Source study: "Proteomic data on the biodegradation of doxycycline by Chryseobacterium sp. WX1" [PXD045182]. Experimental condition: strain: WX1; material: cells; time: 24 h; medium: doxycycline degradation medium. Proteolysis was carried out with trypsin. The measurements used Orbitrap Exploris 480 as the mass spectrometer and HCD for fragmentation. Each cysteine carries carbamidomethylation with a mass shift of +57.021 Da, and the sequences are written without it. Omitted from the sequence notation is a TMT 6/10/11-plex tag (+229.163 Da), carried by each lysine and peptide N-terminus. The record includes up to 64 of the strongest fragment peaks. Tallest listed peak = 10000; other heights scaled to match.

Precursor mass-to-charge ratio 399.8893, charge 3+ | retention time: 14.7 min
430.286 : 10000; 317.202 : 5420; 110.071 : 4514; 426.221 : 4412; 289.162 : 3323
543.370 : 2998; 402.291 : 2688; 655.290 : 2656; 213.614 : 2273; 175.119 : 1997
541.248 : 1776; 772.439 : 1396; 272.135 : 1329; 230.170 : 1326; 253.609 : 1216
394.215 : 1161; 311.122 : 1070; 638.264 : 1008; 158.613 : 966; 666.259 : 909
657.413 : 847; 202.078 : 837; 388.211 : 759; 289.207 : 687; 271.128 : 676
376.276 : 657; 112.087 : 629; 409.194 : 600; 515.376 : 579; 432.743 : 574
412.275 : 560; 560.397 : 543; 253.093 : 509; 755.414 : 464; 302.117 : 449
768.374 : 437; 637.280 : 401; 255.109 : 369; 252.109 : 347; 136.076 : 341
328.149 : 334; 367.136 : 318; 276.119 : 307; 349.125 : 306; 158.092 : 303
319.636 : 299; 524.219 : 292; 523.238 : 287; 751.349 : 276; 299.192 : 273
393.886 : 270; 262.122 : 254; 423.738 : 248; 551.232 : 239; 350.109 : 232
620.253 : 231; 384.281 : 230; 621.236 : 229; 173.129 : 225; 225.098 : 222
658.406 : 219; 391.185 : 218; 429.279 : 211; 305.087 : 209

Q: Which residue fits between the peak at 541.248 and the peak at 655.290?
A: The match is asparagine (N): gap 114.042, residue mass 114.043.

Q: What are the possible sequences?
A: SLLNDHNR, confident

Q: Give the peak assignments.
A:
- immonium H, 110.071
- immonium R-NH3, 112.087
- y1-NH3, 158.092
- y1, 175.119
- y3++, 213.614
- internal DH-CO, 225.098
- whole tag, 230.170
- internal HN, 252.109
- internal DH, 253.093
- y4-H2O++, 262.122
- y4++, 271.128
- y2-NH3, 272.135
- y2, 289.162
- a1, 289.207
- b1, 317.202
- y5-NH3++, 319.636
- y5++, 328.149
- internal NDH, 367.136
- parent-H2O+++, 393.886
- parent-NH3+++, 394.215
- a2, 402.291
- y3-NH3, 409.194
- b2-H2O, 412.275
- y3, 426.221
- b2, 430.286
- a3, 515.376
- y4-H2O, 523.238
- y4-NH3, 524.219
- y4, 541.248
- b3, 543.370
- y5-H2O, 637.280
- y5-NH3, 638.264
- y5, 655.290
- b4, 657.413
- y6-NH3, 751.349
- b5-NH3, 755.414
- y6, 768.374
- b5, 772.439

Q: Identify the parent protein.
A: Probable nicotinate-nucleotide adenylyltransferase (nadD, A0A411DNJ2, Chryseobacterium indologenes), residues 49 to 56.

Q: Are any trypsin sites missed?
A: No, none.

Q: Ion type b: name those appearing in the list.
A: b1, b2, b3, b4 and b5.